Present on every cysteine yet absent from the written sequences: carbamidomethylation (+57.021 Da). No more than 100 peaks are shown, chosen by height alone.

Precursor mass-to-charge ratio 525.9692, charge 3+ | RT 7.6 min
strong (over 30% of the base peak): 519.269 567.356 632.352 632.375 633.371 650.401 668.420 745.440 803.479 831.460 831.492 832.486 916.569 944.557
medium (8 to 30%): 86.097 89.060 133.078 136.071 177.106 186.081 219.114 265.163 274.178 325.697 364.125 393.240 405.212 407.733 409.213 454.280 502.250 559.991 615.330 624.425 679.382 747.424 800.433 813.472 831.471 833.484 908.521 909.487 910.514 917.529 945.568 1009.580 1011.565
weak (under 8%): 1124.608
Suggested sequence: SRPLLTYILNMVR, probability 99%
Precursor mass error: -6.9 ppm; Backbone bonds with an ion: 6 of 12; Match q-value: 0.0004; Stretches of unproven order: S1-L4, N10-R13
Peak annotations: 86.10 is Imm-L/I, 325.70 is b6-H2O++, 407.73 is b7-NH3++, 454.28 is b4+, 502.25 is y4-NH3+, 519.27 is y4+, 567.36 is b5+, 615.33 is y5-NH3+, 632.35 is y5+, 650.40 is b6-H2O+, 668.42 is b6+, 745.44 is y6+, 803.48 is a7+, 813.47 is b7-H2O+, 831.47 is b7+, 944.56 is b8+, 945.57 is b8+ isotope

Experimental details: Sample conditions: organism: Helicobacter pylori. The digest was prepared with trypsin.